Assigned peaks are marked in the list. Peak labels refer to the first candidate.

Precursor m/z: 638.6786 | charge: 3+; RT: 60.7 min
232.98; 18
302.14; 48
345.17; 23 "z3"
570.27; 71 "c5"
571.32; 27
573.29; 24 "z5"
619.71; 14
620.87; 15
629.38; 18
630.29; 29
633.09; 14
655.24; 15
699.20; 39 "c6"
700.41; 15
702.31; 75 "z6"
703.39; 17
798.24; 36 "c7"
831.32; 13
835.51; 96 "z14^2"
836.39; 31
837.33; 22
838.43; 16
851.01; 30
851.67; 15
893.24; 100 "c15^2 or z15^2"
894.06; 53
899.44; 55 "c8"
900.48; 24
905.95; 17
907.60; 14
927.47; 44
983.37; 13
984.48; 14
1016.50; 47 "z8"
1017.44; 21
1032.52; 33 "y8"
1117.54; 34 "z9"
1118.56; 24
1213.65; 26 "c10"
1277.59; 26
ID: LDNPIEVTKWEIDLTK
Certainty: confident, 99%
PTMs: none | Molecular formula: C87H140N20O28 | Theoretical neutral mass: 1913.0146 Da | Precursor mass error: -0.3 ppm | Bond coverage: 8 of 15 | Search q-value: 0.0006 | Protein: Glycine--tRNA ligase 1, mitochondrial (GRS1, P38088) | Protein positions: 439-454 | Organism: Saccharomyces cerevisiae | Order not fixed by the main ion series: L1-D2, N3-I5, K9-W10, I12-D13, L14-K16

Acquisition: Organism: Saccharomyces cerevisiae. Conditions of this sample: material: chromatin fraction. Digested with trypsin. Precursors were fragmented using EThcD; instrument: Orbitrap Fusion. MS2 resolution: low (0.5 m/z tolerance).